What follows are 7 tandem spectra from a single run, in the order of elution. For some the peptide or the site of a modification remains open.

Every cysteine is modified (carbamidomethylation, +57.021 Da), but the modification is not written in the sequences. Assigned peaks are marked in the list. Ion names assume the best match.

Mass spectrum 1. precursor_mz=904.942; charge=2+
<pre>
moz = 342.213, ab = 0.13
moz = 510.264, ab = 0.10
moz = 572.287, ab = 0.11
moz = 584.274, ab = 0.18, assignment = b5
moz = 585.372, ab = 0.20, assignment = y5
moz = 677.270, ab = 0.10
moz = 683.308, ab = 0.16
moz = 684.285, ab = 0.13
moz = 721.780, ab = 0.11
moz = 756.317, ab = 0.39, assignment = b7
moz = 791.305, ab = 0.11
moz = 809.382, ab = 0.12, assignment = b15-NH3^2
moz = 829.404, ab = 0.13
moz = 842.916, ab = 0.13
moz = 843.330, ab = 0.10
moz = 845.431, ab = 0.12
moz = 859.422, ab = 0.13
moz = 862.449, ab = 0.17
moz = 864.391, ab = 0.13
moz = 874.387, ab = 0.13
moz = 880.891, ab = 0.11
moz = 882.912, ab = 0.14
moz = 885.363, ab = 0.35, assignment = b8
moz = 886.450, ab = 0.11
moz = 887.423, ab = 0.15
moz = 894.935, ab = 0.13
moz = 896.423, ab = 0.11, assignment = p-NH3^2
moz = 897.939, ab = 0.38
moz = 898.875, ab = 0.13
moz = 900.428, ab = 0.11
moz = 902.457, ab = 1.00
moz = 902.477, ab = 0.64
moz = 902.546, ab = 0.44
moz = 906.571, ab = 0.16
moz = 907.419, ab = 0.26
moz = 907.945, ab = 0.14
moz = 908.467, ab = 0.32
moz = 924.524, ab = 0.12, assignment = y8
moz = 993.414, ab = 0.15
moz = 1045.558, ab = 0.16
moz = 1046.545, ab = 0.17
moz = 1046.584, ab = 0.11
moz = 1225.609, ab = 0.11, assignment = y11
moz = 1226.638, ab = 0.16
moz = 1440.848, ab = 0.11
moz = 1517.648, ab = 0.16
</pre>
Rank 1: KENPDGDEPQNPTLVR
Confidence in the match: 90%
Source protein: AMP deaminase (AMPD, O80452)
Location: 42-57
Measured neutral mass: 1807.869 Da
Stretches of unproven order: K1-D5, G6-D7, P9-N11, P12-R16

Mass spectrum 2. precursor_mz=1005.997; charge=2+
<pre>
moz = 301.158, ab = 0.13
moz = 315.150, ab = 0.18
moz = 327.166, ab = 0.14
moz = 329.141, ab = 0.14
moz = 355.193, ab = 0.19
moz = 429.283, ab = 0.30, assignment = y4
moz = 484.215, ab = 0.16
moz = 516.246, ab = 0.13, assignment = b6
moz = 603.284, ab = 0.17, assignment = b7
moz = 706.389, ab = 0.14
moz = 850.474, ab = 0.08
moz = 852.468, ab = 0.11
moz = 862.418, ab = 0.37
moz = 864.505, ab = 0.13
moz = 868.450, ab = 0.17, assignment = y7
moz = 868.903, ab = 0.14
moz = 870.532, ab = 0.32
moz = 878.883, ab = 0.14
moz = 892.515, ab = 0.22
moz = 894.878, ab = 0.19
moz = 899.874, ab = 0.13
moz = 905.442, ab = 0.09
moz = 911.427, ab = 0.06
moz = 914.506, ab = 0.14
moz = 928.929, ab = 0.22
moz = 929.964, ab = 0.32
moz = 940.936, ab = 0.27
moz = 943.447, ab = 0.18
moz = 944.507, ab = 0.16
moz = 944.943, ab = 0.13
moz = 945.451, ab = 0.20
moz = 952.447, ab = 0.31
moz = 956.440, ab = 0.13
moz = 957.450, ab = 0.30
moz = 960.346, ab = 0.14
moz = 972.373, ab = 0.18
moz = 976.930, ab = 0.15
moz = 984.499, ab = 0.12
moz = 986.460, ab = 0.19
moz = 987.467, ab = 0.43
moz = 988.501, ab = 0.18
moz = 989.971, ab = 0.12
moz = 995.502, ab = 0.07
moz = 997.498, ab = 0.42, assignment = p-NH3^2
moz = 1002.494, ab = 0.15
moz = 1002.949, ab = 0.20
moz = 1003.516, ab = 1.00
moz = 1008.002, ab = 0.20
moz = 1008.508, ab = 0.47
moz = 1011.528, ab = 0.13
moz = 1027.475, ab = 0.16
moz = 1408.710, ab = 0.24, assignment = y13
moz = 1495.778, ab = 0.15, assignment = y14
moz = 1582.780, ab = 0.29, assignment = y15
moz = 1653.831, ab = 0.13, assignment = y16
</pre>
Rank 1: GTQAASSGGNALQYEFGKPK
Confidence in the match: 90%
Measured neutral mass: 2009.979 Da
Stretches of unproven order: G1-A4, G8-Q13, Y14-F16, G17-K20

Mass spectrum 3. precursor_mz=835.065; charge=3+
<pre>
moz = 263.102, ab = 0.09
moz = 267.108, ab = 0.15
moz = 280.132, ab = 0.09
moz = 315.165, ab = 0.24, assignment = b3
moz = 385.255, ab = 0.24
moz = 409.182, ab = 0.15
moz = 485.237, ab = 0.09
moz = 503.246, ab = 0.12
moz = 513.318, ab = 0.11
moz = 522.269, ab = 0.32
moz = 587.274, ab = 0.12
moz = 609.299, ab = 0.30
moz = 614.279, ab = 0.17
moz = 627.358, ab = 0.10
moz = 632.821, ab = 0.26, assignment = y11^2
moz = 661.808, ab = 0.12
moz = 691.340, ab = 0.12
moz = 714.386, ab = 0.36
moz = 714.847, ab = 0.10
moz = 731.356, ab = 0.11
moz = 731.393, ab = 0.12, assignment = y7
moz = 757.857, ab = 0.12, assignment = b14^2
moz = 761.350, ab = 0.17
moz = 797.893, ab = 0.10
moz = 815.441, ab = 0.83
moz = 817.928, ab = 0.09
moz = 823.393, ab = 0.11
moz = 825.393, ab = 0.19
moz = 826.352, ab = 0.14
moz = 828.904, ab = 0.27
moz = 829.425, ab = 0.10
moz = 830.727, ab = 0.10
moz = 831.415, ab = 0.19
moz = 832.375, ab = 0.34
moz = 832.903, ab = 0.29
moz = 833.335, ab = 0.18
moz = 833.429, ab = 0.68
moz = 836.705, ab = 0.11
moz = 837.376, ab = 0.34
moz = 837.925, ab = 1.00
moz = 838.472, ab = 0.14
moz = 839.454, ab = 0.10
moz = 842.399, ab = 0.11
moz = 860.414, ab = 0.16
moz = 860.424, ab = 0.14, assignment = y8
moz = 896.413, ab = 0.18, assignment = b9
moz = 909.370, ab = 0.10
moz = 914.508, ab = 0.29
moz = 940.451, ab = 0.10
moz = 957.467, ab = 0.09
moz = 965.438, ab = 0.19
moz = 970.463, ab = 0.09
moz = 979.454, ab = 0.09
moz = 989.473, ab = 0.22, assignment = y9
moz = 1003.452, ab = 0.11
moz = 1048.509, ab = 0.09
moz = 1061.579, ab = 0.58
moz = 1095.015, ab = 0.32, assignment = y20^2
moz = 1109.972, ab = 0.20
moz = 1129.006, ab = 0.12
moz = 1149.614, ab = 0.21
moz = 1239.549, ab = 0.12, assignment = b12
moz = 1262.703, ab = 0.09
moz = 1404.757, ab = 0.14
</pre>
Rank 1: KADPNPASDVEDKFEESAPEVTK
Confidence in the match: 90%
Measured neutral mass: 2502.173 Da
Stretches of unproven order: K1-D3, P4-D9, V10-D12, K13-F14, S17-K23

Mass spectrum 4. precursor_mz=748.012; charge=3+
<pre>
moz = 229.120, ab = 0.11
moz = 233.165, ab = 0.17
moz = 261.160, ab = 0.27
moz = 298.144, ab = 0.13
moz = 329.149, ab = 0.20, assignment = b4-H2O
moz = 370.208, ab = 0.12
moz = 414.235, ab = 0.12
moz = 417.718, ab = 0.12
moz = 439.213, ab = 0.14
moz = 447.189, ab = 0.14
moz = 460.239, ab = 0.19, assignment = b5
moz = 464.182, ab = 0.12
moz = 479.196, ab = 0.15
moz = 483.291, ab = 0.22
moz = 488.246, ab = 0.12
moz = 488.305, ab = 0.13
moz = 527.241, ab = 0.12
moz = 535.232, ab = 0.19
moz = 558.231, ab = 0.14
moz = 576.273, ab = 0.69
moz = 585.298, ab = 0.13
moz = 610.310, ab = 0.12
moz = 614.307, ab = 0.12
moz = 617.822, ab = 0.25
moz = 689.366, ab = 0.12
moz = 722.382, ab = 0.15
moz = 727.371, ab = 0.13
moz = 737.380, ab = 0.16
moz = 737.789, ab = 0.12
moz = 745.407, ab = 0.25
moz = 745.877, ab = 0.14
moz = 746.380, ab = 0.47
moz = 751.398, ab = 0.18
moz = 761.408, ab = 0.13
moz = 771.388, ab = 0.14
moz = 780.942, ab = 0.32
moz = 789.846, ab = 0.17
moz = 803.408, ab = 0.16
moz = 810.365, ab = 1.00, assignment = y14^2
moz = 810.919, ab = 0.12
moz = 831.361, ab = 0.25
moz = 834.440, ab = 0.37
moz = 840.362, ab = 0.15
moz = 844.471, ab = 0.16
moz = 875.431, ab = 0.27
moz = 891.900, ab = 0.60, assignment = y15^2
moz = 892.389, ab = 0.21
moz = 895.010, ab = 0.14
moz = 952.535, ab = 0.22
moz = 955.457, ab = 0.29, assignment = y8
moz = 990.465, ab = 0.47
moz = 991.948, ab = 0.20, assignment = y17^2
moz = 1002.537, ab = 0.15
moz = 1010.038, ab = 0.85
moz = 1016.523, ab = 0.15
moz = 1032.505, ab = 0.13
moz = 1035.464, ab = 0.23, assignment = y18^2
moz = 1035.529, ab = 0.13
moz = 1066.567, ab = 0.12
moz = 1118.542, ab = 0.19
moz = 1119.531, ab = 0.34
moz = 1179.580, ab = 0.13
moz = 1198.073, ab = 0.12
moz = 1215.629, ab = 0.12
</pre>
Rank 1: TASSIYPADFSFGGDHLWDR
Confidence in the match: 90%
Measured neutral mass: 2241.014 Da
Stretches of unproven order: T1-A2, S4-I5, P7-F12, G13-R20

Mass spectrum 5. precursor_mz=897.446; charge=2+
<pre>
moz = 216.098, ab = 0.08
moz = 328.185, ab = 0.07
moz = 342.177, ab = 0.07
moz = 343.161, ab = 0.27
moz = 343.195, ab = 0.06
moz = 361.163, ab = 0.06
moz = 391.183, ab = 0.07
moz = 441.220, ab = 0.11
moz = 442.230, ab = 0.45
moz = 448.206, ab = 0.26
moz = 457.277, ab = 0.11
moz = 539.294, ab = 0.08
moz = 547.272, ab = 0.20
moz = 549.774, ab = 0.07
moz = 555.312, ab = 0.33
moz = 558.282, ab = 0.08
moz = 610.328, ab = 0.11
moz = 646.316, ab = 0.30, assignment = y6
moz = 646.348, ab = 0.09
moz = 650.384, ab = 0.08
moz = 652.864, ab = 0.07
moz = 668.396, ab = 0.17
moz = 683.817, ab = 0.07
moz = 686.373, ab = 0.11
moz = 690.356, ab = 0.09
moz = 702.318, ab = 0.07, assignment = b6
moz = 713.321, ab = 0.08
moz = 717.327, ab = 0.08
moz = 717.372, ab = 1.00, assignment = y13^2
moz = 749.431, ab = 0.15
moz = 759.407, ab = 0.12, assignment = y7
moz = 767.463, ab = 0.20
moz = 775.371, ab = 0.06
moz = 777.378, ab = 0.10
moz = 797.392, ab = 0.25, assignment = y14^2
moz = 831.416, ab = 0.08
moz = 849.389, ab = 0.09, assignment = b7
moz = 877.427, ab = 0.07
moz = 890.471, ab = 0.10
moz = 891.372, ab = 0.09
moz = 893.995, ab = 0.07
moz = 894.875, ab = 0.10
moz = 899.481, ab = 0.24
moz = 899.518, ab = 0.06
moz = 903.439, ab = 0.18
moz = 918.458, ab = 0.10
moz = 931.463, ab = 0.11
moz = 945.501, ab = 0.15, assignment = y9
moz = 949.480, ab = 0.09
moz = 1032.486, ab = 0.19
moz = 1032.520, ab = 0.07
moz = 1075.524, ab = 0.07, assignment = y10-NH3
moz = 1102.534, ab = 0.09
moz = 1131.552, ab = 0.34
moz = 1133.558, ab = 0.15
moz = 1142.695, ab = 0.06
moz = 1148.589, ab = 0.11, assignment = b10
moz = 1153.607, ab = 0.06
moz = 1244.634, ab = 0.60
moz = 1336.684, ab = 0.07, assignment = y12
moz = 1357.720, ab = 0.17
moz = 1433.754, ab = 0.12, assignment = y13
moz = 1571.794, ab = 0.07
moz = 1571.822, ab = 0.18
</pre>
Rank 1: LSCPPFFSVIPDTTGR
Confidence in the match: 90%
Measured neutral mass: 1792.877 Da
Stretches of unproven order: L1-S2, P5-F6, S8-V9, P11-R16

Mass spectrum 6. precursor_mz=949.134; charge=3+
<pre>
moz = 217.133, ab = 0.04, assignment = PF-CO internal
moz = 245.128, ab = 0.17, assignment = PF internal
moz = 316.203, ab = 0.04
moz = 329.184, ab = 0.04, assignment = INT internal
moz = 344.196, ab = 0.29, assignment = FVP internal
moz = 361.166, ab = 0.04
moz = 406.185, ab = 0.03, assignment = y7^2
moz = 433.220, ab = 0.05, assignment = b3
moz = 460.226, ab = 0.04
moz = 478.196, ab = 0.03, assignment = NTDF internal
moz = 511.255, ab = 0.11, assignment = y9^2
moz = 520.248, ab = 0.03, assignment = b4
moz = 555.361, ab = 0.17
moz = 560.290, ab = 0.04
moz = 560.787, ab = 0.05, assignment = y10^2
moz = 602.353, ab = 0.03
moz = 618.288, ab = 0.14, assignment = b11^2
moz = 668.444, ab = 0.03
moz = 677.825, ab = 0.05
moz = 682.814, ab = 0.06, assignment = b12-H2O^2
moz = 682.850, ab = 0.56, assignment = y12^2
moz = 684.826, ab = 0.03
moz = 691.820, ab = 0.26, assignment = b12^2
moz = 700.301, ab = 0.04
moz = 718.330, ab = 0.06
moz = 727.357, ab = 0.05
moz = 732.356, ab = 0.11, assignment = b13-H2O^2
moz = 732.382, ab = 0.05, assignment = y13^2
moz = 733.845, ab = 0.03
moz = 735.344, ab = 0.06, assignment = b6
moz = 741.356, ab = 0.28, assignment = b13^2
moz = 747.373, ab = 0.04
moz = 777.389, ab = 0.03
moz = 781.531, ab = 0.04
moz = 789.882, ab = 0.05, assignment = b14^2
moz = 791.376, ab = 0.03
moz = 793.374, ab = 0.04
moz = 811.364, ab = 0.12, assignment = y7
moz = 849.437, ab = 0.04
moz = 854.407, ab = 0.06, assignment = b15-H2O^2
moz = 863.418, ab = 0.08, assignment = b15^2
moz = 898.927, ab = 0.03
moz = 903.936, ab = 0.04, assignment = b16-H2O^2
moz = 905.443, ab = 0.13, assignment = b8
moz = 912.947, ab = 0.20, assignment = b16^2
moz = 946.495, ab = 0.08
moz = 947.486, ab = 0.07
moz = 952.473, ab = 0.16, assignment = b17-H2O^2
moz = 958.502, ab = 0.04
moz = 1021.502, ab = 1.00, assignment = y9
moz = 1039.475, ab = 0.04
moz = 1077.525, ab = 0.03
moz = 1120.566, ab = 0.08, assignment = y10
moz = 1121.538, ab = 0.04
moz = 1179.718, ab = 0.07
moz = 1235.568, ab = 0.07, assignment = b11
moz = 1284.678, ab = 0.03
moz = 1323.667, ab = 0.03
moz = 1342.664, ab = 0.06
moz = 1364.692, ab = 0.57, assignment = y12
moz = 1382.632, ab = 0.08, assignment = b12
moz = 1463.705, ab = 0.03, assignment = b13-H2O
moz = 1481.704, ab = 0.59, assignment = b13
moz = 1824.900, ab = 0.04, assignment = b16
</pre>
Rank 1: RFESSQGINTDFVPFVPLPSDM[Oxidation]FAK
Confidence in the match: 90%
Measured neutral mass: 2844.380 Da
Stretches of unproven order: R1-E3, S5-Q6, G7-I8, N9-D11, P17-L18, P19-K25

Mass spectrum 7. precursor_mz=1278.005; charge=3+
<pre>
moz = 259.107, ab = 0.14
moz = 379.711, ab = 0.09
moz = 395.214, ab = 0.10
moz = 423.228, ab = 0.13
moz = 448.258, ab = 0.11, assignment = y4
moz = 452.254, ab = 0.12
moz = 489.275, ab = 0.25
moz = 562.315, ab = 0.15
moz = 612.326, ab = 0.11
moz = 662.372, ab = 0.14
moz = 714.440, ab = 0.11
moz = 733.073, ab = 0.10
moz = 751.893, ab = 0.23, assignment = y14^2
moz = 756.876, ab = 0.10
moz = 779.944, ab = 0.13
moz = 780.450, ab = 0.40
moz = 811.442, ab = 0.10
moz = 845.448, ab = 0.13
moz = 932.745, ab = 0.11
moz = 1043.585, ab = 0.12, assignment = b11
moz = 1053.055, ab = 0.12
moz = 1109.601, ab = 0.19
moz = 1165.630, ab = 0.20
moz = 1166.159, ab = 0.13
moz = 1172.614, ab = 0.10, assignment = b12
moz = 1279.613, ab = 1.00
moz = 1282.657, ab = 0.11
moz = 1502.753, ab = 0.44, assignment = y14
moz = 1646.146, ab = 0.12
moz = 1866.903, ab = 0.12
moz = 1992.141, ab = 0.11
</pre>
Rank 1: VIVSTVASGQTEPYVGTSDLVLIPSLVDVCGINSVSR
Confidence in the match: 60%
Measured neutral mass: 3830.993 Da

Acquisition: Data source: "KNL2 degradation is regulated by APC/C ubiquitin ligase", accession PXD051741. Source organism: Arabidopsis thaliana. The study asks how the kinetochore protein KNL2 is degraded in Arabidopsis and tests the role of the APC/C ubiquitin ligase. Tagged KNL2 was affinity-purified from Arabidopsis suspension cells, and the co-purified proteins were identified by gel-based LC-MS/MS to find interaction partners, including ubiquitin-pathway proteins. The sample: extract: IgG bead affinity purification, in-gel tryptic digest. Protease used: trypsin. Note that the instrument was maXis.